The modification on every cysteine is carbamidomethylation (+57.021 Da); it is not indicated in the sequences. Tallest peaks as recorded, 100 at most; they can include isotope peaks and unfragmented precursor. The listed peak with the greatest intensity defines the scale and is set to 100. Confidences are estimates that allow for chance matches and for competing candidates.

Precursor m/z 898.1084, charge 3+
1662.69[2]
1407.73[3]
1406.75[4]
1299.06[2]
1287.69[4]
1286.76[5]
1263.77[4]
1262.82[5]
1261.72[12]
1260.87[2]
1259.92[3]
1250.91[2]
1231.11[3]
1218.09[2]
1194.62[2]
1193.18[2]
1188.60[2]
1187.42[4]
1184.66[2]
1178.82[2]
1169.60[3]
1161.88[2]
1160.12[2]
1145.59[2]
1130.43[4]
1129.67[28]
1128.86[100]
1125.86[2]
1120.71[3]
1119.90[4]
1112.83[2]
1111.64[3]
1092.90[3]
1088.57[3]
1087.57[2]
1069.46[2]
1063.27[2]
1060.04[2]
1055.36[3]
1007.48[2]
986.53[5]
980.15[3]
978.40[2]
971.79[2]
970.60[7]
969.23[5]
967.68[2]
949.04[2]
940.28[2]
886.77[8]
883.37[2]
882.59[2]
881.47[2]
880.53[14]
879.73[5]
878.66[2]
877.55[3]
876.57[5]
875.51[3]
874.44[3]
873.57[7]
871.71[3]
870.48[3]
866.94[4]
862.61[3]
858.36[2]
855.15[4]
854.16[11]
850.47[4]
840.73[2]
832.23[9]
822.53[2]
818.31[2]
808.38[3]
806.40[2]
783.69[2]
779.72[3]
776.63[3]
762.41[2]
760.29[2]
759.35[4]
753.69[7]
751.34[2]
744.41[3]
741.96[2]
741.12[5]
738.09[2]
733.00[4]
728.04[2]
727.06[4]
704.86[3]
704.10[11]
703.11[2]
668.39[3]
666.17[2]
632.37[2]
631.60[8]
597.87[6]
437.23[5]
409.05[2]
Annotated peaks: 751.34 -> y6; 1194.62 -> y11; 1406.75 -> y13; 704.10 -> y13²⁺; 854.16 -> y16²⁺; 1128.86 -> y21²⁺; 437.23 -> b4; 631.60 -> b6; 873.57 -> b8; 986.53 -> b9; 1286.76 -> b12; 874.44 -> b8 13C; 1287.69 -> b12 13C; 1407.73 -> y13 13C
Rank 1: SSYVPPEILSNVPDPGAM(+15.99)AAATWFR
How sure: almost certain, 98%
Share of listed intensity explained: 36% | Cleavages seen: 7 of 24 | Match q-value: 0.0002 | Source protein: 3,4-dihydroxy-2-butanone kinase (KP509_04G100300, A0A8T2UVN3) | Protein positions: 553-577 | Species: Ceratopteris richardii | Observed mass: 2691.303 Da

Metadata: The sample analysed here came from Ceratopteris richardii. Sample details: run type: fraction series; material: frond extract; extract: native extract, size exclusion chromatography. Enzyme used for proteolysis: trypsin. Spectra from Orbitrap Fusion. Fragment m/z values are accurate only to about 0.5.